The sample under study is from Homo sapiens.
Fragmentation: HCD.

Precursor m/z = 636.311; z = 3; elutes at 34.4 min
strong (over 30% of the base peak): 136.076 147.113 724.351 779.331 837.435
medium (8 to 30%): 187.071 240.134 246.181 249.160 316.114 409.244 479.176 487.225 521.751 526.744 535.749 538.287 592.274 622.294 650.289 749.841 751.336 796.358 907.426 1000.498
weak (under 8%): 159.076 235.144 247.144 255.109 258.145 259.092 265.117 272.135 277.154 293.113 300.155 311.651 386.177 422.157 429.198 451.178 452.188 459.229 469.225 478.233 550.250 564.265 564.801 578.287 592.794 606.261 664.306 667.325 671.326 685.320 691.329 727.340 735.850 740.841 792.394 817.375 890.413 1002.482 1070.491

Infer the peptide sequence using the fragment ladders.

Since the precursor at m/z 636.311 has charge 3+, its neutral mass is 1905.911 Da.

y-ion ladder, read starting at the C-terminus, from H2O plus a proton (19.018):
y1 147.113: +128.095 = K
y2 246.181: +99.068 = V
y3 409.244: +163.063 = Y
y4 538.287: +129.043 = E
y5 667.325: +129.038 = E
y6 724.351: +57.026 = G
y7 837.435: +113.084 = L/I
y8 1000.498: +163.063 = Y
From the final y ion to the whole peptide (MH+): 906.42 = an unassigned stretch

From a start of one proton (1.007), the b ions read from the N-terminal end:
b2 272.135: +271.128 = a gap that fits D + R (order open)
b3 386.177: +114.042 = N
b4 487.225: +101.048 = T
b5 650.289: +163.064 = Y
b6 779.331: +129.042 = E
b7 907.426: +128.095 = K
b8 1070.491: +163.065 = Y

So far the sequence reads {271.128}NTYEKYLGEEYVK, with masses in place of the unread parts. Each L may be isoleucine.

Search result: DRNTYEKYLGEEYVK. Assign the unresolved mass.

271.128 = DR (calculated 271.128)
The peptide's calculated mass is 1905.911 Da.

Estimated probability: 0.99
Labelled peaks:
imm Y 136.076
y1 147.113
int. GE-CO 159.076
int. GE 187.071
int. EK-H2O 240.134
y2 246.181
int. YL-CO 249.160
b2-NH3 255.109
int. EK 258.145
int. EE 259.092
int. TY 265.117
b2 272.135
int. YL 277.154
int. YE 293.113
int. LGE 300.155
int. GEE 316.114
b3 386.177
y3 409.244
int. EEY 422.157
int. LGEE 429.198
a4 459.229
int. GEEY 479.176
b4 487.225
b8-H2O(2+) 526.744
b8(2+) 535.749
y4 538.287
y9(2+) 564.801
a5 622.294
b5 650.289
y5 667.325
b11(2+) 685.320
y6 724.351
b12-H2O(2+) 740.841
b12(2+) 749.841
a6 751.336
b6 779.331
y7 837.435
b7 907.426
y8 1000.498
b8 1070.491